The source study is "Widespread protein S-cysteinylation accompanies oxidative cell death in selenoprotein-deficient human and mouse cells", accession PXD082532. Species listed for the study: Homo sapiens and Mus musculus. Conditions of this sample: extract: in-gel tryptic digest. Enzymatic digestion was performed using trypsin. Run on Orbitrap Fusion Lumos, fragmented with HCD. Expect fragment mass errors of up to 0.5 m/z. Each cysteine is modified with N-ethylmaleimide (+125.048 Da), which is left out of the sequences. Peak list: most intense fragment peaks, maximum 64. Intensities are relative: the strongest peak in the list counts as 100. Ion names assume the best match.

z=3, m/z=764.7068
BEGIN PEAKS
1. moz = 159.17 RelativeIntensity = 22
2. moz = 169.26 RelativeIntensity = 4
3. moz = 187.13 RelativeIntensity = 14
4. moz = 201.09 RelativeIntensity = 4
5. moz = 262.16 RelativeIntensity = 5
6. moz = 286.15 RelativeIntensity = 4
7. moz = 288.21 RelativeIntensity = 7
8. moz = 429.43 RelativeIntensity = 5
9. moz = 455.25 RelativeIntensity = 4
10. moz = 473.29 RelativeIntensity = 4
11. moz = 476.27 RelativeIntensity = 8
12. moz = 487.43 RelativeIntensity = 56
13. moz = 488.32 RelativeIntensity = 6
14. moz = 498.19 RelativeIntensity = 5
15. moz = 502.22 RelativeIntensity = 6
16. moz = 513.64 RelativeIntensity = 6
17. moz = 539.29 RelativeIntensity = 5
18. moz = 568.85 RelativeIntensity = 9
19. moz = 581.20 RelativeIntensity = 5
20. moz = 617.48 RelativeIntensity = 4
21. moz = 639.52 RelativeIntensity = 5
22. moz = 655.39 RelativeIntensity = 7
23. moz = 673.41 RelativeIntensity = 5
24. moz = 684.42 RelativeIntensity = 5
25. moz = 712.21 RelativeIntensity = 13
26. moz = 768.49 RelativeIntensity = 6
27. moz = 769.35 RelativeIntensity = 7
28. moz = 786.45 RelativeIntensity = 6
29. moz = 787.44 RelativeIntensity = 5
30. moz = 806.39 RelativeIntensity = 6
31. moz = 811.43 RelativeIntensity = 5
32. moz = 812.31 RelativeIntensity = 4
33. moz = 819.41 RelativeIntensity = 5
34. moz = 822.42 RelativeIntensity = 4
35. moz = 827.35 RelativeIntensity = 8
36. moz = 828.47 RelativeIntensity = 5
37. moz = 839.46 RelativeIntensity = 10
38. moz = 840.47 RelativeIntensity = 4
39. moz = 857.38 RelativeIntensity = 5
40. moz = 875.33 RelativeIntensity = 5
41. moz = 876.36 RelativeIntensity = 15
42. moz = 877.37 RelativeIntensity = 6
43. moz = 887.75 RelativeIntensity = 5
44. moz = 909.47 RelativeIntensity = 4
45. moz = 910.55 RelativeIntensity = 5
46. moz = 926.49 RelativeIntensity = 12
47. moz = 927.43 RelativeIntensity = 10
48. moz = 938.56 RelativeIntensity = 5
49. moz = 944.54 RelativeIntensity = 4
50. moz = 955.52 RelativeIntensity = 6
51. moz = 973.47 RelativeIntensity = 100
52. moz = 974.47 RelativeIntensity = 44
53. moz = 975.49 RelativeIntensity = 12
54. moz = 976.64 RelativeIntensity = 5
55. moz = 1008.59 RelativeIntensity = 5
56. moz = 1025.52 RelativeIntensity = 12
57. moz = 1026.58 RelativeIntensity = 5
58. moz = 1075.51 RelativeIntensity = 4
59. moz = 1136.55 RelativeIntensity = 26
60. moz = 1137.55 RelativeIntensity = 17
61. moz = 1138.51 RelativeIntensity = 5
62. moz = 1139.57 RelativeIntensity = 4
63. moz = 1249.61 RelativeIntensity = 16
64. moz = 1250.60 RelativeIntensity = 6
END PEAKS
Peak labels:
  262.16 y2 +DK
  476.27 y4 +TL
  819.41 y6 +CD
  876.36 y7 +G
  973.47 y8 +P
  487.43 y8++
  1136.55 y9 +Y
  568.85 y9++
  1249.61 y10 +L
  187.13 b2 +SV
  673.41 b7
  786.45 b8 +L
  857.38 b9 +A
  944.54 b10 +S
  955.52 y8-H2O
  655.39 b7-H2O
  768.49 b8-H2O
  926.49 b10-H2O
  1025.52 b11-H2O
  159.17 a2
  877.37 y7 M+1
  974.47 y8 M+1
  1137.55 y9 M+1
  1250.60 y10 M+1
Matches: {"SVNSLDGLASVLYPGCDTLDK": 0.50, "SINSVDGLASVLYPGCDTLDK": 0.45}